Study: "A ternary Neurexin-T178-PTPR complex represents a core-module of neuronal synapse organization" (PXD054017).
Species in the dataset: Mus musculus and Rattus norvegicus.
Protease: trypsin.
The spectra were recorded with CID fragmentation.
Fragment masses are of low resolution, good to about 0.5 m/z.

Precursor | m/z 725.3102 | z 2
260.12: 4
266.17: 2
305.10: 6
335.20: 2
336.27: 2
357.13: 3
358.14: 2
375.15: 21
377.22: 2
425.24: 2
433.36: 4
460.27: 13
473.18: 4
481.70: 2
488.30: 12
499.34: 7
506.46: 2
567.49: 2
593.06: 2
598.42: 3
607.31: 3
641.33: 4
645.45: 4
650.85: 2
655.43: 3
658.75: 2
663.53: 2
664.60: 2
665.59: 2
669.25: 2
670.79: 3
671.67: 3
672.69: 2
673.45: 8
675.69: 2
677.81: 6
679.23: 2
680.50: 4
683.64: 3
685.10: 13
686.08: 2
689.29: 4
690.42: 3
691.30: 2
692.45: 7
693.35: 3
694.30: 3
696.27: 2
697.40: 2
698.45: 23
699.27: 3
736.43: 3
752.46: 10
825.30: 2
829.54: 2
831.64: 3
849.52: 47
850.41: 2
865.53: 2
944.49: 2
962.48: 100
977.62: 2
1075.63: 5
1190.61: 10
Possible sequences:
#1 MQDIPEETESRD | very high
Calculated monoisotopic mass: 1448.6089 Da
Precursor mass error: -2.1 ppm
Backbone bonds with an ion: 7 of 11
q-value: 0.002
Cleavage: one end was not made by the enzyme
Order not shown by the fragments: M1-Q2, T8-E9, S10-D12
Marked peaks: y3 (377.22); y5 (607.31); y6 (736.43); y7 (865.53); y7++ (433.36); y8 (962.48); y9 (1075.63); y10 (1190.61); b2 (260.12); b3 (375.15); b4 (488.30); b3-H2O (357.13); a4 (460.27)